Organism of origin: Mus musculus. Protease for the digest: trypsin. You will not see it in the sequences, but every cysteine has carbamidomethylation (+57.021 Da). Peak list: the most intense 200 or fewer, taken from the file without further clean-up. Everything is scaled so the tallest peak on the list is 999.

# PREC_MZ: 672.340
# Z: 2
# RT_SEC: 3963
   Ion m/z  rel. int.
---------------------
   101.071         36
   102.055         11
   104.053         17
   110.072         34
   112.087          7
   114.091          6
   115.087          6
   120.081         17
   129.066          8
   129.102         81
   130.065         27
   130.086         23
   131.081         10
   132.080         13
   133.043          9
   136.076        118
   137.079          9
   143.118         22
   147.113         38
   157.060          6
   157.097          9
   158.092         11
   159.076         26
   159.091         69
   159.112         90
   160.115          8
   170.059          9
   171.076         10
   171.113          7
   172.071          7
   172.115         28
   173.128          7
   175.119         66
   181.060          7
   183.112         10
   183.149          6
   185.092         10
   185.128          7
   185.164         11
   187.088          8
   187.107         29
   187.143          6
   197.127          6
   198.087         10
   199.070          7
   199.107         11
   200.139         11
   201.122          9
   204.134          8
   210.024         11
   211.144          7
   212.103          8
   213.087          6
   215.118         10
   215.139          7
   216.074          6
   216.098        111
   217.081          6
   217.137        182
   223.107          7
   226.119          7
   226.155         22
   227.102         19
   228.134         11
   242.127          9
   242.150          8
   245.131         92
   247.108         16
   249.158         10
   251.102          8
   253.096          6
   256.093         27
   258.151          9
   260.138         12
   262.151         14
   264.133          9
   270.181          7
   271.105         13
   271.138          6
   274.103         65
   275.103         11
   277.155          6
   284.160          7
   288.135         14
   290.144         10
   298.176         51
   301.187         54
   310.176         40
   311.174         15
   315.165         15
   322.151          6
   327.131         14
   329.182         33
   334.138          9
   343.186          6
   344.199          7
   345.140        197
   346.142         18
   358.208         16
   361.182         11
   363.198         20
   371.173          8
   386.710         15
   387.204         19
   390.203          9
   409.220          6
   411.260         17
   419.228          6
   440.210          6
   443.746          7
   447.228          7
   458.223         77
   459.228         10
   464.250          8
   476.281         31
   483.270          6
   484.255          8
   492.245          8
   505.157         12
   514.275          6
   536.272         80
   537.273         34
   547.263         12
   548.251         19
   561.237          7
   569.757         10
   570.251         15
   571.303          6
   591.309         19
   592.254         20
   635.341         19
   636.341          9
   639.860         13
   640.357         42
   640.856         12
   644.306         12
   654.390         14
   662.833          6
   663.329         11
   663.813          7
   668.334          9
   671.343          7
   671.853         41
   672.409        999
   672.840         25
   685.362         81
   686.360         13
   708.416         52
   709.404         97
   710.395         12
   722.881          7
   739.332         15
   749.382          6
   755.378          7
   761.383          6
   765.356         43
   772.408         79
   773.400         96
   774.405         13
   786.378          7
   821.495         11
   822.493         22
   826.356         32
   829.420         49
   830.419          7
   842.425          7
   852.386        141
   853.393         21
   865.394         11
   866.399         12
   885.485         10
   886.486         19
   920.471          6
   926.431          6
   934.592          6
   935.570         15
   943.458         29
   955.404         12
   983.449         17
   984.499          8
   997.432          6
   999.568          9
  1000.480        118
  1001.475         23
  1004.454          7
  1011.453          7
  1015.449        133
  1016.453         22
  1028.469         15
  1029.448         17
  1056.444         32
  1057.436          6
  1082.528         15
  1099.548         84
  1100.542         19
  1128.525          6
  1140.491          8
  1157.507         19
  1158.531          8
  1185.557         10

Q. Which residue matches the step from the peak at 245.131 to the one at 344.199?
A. Between the peaks lies a gap of 99.068, matching valine (V), for which the residue mass is 99.068.

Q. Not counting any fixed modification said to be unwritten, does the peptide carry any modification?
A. Negative.

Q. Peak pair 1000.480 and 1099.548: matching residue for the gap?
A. The separation is 99.068, consistent with valine (V) at residue mass 99.068.

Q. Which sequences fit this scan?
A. MIVGNGSPNLARD (prob. 99%)

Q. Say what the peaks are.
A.
ion	m/z
M immonium	104.053
R-NH3 immonium	112.087
a2	217.137
b2	245.131
int(IVG)	270.181
int(VGN)	271.138
y2	290.144
y6 2+	343.186
b3	344.199
y3	361.182
precursor-H2O 2+	663.329
y6-NH3	668.334
y6	685.362
y6 13C	686.360
y8	829.420
y8 13C	830.419
y9-NH3	926.431
y9	943.458
y10-NH3	983.449
y10	1000.480
y10 13C	1001.475
y11-NH3	1082.528
y11	1099.548
y11 13C	1100.542

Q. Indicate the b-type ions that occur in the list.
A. b2 and b3.

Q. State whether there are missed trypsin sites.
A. 1; cleavage was missed after R12.

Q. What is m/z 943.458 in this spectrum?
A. Peak at m/z 943.458, assigned y9: the last 9 residues (NGSPNLARD), charge 1+.